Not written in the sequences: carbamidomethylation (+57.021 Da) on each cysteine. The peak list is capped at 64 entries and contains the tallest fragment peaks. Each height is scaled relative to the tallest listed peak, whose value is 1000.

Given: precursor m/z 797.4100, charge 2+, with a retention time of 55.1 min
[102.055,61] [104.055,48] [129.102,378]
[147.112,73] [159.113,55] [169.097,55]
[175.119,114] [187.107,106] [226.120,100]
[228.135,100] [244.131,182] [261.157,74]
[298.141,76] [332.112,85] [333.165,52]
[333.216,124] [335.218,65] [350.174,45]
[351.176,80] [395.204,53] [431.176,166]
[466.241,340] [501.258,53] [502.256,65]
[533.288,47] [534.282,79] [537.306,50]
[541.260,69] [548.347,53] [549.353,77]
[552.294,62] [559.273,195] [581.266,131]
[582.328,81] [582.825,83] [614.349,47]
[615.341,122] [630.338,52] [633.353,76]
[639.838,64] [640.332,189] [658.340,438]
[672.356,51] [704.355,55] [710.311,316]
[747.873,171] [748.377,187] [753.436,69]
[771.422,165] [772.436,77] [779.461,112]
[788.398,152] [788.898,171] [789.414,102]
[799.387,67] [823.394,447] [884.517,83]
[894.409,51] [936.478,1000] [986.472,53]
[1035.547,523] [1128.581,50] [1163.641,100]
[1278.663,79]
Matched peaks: imm E = 102.055, a2 = 159.113, b2-H2O = 169.097, y1 = 175.119, b2 = 187.107, int. DK = 244.131, b3-H2O = 298.141, y3 = 395.204, b4 = 431.176, y4 = 466.241, b5-H2O = 541.260, b5 = 559.273, y5 = 581.266, y10++ = 582.328, y10++ isotope = 582.825, y11++ = 639.838, b6-H2O = 640.332, b6 = 658.340, y12++ = 704.355, y6 = 710.311, y13++ = 747.873, y13++ isotope = 748.377, b7 = 771.422, prec-H2O++ = 788.398, prec-NH3++ = 788.898, y7 = 823.394, b8 = 884.517, y8 = 936.478, y9 = 1035.547, b10 = 1128.581, y10 = 1163.641, y11 = 1278.663
Potential peptides:
1. VSEDKVLIEDAGYR, 0.99
Elemental formula: C69H112N18O25
Calculated monoisotopic mass: 1592.8046 Da
Precursor error: +0.5 ppm
Bonds covered: 12 of 13
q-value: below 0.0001
Protein match: Multifunctional fusion protein (bioA, A0A415N1S5)
Position in protein: 305-318
Protein's organism: Bacteroides intestinalis

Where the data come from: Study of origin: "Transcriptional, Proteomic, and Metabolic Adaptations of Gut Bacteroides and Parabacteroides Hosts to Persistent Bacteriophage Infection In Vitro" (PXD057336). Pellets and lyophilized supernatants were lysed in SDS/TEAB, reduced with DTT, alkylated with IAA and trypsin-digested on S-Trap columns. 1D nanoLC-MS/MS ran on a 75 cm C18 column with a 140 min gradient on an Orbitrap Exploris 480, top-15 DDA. The digesting enzyme was trypsin. Peptides were fragmented with HCD and the spectra were recorded on Orbitrap Exploris 480.